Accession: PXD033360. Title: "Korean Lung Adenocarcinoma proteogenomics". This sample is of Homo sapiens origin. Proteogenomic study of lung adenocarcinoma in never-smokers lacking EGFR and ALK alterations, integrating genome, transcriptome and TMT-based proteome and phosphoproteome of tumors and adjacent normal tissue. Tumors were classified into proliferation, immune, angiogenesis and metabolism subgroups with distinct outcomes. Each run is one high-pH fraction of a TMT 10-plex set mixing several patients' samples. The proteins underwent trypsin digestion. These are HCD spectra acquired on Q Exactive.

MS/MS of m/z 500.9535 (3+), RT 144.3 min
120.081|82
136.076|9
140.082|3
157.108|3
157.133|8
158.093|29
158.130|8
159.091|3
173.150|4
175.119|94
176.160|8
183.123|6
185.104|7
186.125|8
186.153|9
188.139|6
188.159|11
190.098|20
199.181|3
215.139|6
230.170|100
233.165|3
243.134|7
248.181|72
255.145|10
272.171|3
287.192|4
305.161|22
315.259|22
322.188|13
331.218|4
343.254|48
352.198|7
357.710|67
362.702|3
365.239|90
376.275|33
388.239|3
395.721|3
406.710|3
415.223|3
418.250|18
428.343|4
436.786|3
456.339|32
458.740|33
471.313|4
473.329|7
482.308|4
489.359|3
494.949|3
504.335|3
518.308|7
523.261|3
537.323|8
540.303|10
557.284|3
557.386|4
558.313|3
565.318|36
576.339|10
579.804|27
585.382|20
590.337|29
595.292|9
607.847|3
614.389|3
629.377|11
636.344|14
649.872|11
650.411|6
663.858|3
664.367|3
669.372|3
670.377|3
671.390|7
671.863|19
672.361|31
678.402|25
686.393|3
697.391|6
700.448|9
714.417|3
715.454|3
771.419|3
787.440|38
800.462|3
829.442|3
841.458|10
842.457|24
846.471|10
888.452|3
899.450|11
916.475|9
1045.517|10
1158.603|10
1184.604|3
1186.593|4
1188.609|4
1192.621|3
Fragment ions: 175.12 = y1, 458.74 = y8^2+, 1045.52 = y9, 523.26 = y9^2+, 1158.60 = y10, 579.80 = y10^2+, 343.25 = b1, 456.34 = b2, 585.38 = b3, 714.42 = b4, 916.48 = b6, 157.11 = y1-H2O, 158.09 = y1-NH3, 697.39 = b4-NH3, 899.45 = b6-NH3, 315.26 = a1, 428.34 = a2, 557.39 = a3, 494.95 = p-H2O^3+, 230.17 = intact tag
Call: [+229.1629]-LLQ[+0.9840]EDSSPLLR, probability 95%
Mods: a TMT 6/10/11-plex tag on the N-terminus and deamidation on Q3; Molecular formula: C63[13C]4H114N15[15N]O22; Theoretical neutral mass: 1499.8398 Da; Mass error: -0.8 ppm; Bond coverage: 6 of 10; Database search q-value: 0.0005; Taxon: Homo sapiens; Neutral mass: 1499.839 Da; Stretches of unproven order: D5-S6, S7-L10